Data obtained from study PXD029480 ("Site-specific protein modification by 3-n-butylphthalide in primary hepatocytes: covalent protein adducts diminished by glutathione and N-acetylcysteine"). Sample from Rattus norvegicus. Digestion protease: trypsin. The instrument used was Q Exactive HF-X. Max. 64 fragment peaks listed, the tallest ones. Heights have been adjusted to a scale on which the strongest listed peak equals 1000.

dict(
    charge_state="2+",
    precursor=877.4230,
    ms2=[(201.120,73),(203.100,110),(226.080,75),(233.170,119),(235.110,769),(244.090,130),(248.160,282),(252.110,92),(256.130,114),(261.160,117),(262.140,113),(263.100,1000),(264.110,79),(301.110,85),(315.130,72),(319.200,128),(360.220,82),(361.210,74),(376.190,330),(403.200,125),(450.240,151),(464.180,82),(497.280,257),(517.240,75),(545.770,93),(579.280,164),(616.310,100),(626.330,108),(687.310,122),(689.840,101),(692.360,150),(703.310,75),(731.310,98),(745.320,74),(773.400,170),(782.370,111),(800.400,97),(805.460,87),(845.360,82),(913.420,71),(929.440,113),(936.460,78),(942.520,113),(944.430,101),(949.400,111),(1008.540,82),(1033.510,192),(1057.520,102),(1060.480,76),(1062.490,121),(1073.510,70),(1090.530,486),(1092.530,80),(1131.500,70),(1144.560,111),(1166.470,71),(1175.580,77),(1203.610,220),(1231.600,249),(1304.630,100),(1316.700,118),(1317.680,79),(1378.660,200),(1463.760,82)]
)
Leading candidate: DFLFSSDHLIEMATK
Est. probability: 90%
Other possibilities: none
Mods: none | Chemical formula: C79H120N18O25S | Mass error: -4.5 ppm | Share of listed intensity explained: 49% | Cleavages seen: 12 of 14 | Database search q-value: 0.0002 | From protein: Unconventional myosin-Ib (Myo1b, Q05096) | Protein positions: 1062-1076 | Order not shown by the fragments: D1-F2, T14-K15
Assignments: 235.110 a_2 | 248.160 y_2 | 261.160 internal FL | 263.100 b_2 | 319.200 y_3 | 376.190 b_3 | 450.240 y_4 | 579.280 y_5 | 616.310 y_11 2+ | 689.840 y_12 2+ | 692.360 y_6 | 805.460 y_7 | 942.520 y_8 | 949.400 b_8 | 1057.520 y_9 | 1062.490 b_9 | 1144.560 y_10 | 1175.580 b_10 | 1231.600 y_11 | 1304.630 b_11 | 1378.660 y_12